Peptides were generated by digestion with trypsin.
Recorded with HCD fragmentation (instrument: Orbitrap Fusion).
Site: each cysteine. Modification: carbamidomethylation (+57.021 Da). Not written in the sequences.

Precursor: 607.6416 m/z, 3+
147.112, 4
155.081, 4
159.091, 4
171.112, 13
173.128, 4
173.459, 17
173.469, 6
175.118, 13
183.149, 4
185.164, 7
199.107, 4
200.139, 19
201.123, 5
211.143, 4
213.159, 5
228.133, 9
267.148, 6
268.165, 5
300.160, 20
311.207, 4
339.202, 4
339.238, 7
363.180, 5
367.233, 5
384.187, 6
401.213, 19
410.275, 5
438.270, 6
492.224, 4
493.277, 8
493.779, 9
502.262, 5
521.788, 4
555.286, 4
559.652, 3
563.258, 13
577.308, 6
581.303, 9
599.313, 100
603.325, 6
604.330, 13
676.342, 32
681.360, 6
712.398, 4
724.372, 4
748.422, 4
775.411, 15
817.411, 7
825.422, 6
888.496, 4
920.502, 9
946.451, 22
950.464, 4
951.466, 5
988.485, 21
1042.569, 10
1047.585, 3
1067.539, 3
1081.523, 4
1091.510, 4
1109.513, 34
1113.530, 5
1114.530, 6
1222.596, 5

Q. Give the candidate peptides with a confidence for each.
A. KLMETVDEYIPTPER
Probability correct: 99%

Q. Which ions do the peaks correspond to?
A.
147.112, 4 [n/a]
155.081, 4 [n/a]
159.091, 4 [n/a]
171.112, 13 [int. PT-CO]
173.128, 4 [int. TV-CO]
173.459, 17 [n/a]
173.469, 6 [n/a]
175.118, 13 [y(1)]
183.149, 4 [int. IP-CO]
185.164, 7 [n/a]
199.107, 4 [int. PT]
200.139, 19 [n/a]
201.123, 5 [int. TV]
211.143, 4 [int. IP]
213.159, 5 [n/a]
228.133, 9 [n/a]
267.148, 6 [n/a]
268.165, 5 [n/a]
300.160, 20 [y(5)^2]
311.207, 4 [n/a]
339.202, 4 [n/a]
339.238, 7 [n/a]
363.180, 5 [n/a]
367.233, 5 [n/a]
384.187, 6 [y(3)-NH3]
401.213, 19 [y(3)]
410.275, 5 [n/a]
438.270, 6 [n/a]
492.224, 4 [n/a]
493.277, 8 [n/a]
493.779, 9 [n/a]
502.262, 5 [b(4)]
521.788, 4 [n/a]
555.286, 4 [n/a]
559.652, 3 [n/a]
563.258, 13 [n/a]
577.308, 6 [n/a]
581.303, 9 [y(5)-H2O]
599.313, 100 [y(5)]
603.325, 6 [n/a]
604.330, 13 [n/a]
676.342, 32 [n/a]
681.360, 6 [n/a]
712.398, 4 [y(6)]
724.372, 4 [n/a]
748.422, 4 [n/a]
775.411, 15 [n/a]
817.411, 7 [b(7)]
825.422, 6 [n/a]
888.496, 4 [n/a]
920.502, 9 [n/a]
946.451, 22 [b(8)]
950.464, 4 [n/a]
951.466, 5 [n/a]
988.485, 21 [n/a]
1042.569, 10 [n/a]
1047.585, 3 [n/a]
1067.539, 3 [n/a]
1081.523, 4 [a(9)]
1091.510, 4 [b(9)-H2O]
1109.513, 34 [b(9)]
1113.530, 5 [n/a]
1114.530, 6 [n/a]
1222.596, 5 [b(10)]

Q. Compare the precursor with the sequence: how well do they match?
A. The calculated m/z equals 607.6415; accordingly, the error equals +0.2 ppm.

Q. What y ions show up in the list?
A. y1, y3, y5 and y6.